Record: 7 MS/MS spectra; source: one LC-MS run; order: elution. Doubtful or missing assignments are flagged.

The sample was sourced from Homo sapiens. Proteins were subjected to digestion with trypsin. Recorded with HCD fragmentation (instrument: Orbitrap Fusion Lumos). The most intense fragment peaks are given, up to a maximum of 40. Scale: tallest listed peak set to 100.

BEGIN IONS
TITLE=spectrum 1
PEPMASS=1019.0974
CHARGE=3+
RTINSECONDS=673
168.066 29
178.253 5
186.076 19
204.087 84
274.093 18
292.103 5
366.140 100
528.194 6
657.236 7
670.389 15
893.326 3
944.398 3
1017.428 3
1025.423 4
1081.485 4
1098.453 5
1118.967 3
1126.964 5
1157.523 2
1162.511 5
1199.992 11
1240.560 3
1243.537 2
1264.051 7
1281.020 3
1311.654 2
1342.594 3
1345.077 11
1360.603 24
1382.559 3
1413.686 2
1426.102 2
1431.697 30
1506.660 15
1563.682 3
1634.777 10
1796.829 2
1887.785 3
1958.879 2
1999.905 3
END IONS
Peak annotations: -
Likeliest peptide: no peptide assigned
Precursor neutral mass: 3054.270 Da

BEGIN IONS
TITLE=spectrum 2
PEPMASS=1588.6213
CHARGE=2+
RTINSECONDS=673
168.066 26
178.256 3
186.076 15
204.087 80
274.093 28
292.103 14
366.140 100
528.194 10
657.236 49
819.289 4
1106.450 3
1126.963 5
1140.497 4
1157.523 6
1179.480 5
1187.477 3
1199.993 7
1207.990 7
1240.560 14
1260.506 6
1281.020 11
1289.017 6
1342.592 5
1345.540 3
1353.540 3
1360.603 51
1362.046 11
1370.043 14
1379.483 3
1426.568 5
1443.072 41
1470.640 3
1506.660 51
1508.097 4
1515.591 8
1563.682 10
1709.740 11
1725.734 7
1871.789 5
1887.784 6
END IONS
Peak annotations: -
Likeliest peptide: unknown
Precursor neutral mass: 3175.228 Da

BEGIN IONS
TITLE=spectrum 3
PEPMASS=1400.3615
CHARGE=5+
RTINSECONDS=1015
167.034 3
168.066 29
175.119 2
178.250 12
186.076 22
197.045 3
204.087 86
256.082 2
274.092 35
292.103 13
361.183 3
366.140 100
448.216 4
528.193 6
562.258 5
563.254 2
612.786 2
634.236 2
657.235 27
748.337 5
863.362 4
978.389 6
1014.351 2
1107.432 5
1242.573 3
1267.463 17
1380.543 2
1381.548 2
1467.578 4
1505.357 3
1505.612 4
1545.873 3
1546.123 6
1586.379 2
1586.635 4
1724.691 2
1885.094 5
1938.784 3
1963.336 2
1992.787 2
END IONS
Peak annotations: -
Likeliest peptide: no reliable match
Precursor neutral mass: 6996.771 Da

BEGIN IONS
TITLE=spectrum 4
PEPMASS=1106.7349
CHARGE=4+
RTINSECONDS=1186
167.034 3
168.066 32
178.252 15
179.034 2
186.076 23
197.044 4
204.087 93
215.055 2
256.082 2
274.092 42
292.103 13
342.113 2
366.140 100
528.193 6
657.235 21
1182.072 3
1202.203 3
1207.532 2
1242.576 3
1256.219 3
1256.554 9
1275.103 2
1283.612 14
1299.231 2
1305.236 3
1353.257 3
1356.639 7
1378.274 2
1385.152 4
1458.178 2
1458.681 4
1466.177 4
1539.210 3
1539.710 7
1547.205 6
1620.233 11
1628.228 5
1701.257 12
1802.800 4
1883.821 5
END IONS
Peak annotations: -
Likeliest peptide: no reliable match
Precursor neutral mass: 4422.910 Da

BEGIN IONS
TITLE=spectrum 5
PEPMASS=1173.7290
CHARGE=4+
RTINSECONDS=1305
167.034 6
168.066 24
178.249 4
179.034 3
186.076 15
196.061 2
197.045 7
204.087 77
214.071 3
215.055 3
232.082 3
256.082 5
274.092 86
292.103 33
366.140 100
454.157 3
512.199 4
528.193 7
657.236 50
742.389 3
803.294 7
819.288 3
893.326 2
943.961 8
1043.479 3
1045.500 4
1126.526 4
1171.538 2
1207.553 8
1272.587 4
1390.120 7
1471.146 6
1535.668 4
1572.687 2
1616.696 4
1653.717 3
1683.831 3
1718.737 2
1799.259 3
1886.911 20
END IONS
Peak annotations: 742.389 = y(5); 1043.479 = y(8); 1171.538 = y(9); 1272.587 = y(10); 168.066 = HexNAc-2H2O; 186.076 = HexNAc-H2O; 204.087 = HexNAc; 274.092 = NeuAc-H2O; 292.103 = NeuAc; 366.140 = HexHexNAc; 512.199 = HexHexNAcFuc; 528.193 = Hex2HexNAc; 657.236 = HexHexNAcNeuAc; 943.961 = Y1^2; 1045.500 = Y2^2; 1126.526 = Y3^2; 1207.553 = Y4^2; 1683.831 = Y0; 1886.911 = Y1
Likeliest peptide: LAN[+3007.0580]LTQGEDQYYLR as its M+1 isotope
Conf.: strong
Could also be: none close
PTMs: an N-glycan of composition HexNAc5Hex6Fuc1NeuAc3 on N3; Molecular formula: C189H300N28O108; Calculated monoisotopic mass: 4689.8844 Da; Precursor neutral mass: 4690.887 Da (M+1 peak); Stretches of unproven order: L1-L4, G7-D9, Q10-R14

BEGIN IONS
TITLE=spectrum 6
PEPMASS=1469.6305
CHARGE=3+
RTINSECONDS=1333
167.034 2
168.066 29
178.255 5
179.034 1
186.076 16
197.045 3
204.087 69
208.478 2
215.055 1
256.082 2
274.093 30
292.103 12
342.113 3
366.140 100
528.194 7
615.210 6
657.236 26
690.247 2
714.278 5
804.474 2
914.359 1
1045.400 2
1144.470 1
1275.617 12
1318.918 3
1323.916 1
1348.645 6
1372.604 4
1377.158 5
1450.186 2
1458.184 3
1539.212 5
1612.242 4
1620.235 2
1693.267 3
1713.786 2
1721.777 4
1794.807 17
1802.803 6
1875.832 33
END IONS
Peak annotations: 342.113 = y(2); 615.210 = y(5); 714.278 = y(6); 914.359 = y(8); 1045.400 = y(9); 1144.470 = y(10); 804.474 = b(8); 168.066 = HexNAc-2H2O; 186.076 = HexNAc-H2O; 204.087 = HexNAc; 274.093 = NeuAc-H2O; 292.103 = NeuAc; 366.140 = HexHexNAc; 528.194 = Hex2HexNAc; 657.236 = HexHexNAcNeuAc; 1275.617 = Y1^2; 1348.645 = Y1+Fuc^2; 1377.158 = Y2^2; 1450.186 = Y2+Fuc^2; 1458.184 = Y3^2; 1539.212 = Y4^2; 1620.235 = Y5^2
Likeliest peptide: LAGKPTHVN[+2059.7349]VSVVMAEVDGTC[+57.0215]Y
Conf.: strong
Could also be: none close
PTMs: an N-glycan of composition HexNAc4Hex5Fuc1NeuAc1 on N9 and carbamidomethylation on C21; Molecular formula: C180H292N32O90S2; Calculated monoisotopic mass: 4405.8697 Da; Precursor neutral mass: 4405.870 Da; Stretches of unproven order: L1-V8, N9-V12, A15-E16, D18-T20, C21-Y22

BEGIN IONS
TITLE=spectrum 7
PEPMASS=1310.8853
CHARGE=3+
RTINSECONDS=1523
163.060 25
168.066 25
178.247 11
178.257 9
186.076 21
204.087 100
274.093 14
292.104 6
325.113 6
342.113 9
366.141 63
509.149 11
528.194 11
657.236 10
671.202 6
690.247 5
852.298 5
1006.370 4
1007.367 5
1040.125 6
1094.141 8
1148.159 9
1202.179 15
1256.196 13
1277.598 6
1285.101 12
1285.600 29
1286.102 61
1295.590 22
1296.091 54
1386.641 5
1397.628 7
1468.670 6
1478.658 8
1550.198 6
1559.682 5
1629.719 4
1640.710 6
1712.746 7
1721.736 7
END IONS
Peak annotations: -
Likeliest peptide: no reliable match
Precursor neutral mass: 3929.634 Da